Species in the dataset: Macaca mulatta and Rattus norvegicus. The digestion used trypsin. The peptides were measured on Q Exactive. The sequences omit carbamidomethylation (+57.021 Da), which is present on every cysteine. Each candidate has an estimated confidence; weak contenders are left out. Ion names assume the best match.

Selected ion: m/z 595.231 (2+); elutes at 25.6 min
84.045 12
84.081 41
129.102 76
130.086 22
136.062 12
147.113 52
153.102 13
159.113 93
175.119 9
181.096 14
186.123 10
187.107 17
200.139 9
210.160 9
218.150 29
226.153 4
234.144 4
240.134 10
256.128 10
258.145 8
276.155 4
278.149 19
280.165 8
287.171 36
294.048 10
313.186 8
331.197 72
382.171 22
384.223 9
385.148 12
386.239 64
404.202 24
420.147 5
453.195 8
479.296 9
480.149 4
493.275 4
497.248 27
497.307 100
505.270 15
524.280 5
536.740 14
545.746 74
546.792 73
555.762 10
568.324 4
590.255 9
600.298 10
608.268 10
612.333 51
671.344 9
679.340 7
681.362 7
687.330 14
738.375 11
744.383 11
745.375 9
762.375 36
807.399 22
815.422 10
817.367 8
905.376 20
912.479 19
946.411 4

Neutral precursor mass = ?
Evaluating 2 × (m/z − 1.00728) gives 1188.447 Da.

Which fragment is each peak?
147.113 = y1 | 218.150 = y2 | 386.239 = y4 | 258.145 = y5^2 | 612.333 = y6 | 187.107 = b2 | 129.102 = y1-18 | 130.086 = y1-17 | 200.139 = y2-18 | 681.362 = y7-98 | 738.375 = y8-98 | 905.376 = y9-98 | 453.195 = y9-98^2 | 256.128 = b3-98 | 480.149 = b5-98 | 159.113 = a2 | 240.134 = internal PAA | 84.045 = Imm-E-18 | 84.081 = Imm-K-17

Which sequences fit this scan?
{"SVS[Phospho]GS[Phospho]PEPAAK": "firm, 98%"}